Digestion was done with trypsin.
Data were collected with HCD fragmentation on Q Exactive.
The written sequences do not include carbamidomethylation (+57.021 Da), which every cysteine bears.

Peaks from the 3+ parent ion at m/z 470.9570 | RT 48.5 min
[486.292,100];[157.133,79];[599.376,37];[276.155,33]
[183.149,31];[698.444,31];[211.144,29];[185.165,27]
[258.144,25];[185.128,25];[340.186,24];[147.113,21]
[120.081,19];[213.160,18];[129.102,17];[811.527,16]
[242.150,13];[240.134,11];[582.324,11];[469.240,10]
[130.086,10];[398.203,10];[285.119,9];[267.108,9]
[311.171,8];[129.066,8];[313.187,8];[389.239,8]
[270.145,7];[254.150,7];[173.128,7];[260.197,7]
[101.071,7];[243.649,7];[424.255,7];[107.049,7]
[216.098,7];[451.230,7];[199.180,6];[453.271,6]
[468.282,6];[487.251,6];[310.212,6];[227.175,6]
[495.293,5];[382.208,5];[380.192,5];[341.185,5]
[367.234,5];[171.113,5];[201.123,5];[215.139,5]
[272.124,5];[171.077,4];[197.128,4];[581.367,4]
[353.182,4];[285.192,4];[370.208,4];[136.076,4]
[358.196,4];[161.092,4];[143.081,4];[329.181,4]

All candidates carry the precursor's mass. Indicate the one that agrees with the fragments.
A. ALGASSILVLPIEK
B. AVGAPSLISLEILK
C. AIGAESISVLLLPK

A
The b and y ions that match come to 12 for A, 3 for B and 4 for C.

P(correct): 99%
Interpreted peaks: 101.071 is GA-CO internal, 129.066 is GA internal, 129.102 is y1-H2O, 130.086 is y1-NH3, 147.113 is y1, 157.133 is a2, 171.113 is LG internal, 173.128 is SI-CO internal, 183.149 is LP-CO internal, 185.128 is b2, 185.165 is LV-CO internal, 199.180 is IL-CO internal, 201.123 is SI internal, 211.144 is LP internal, 213.160 is LV internal, 216.098 is GAS internal, 227.175 is IL internal, 242.150 is b3, 243.649 is y4 2+, 258.144 is y2-H2O, 276.155 is y2, 285.192 is a4, 310.212 is VLP internal, 313.187 is b4, 329.181 is LGAS internal, 340.186 is PIE internal, 382.208 is b5-H2O, 389.239 is y3, 453.271 is LPIE internal, 468.282 is y4-H2O, 469.240 is b6-H2O, 486.292 is y4, 487.251 is b6, 581.367 is y5-H2O, 582.324 is b7-H2O, 599.376 is y5, 698.444 is y6, 811.527 is y7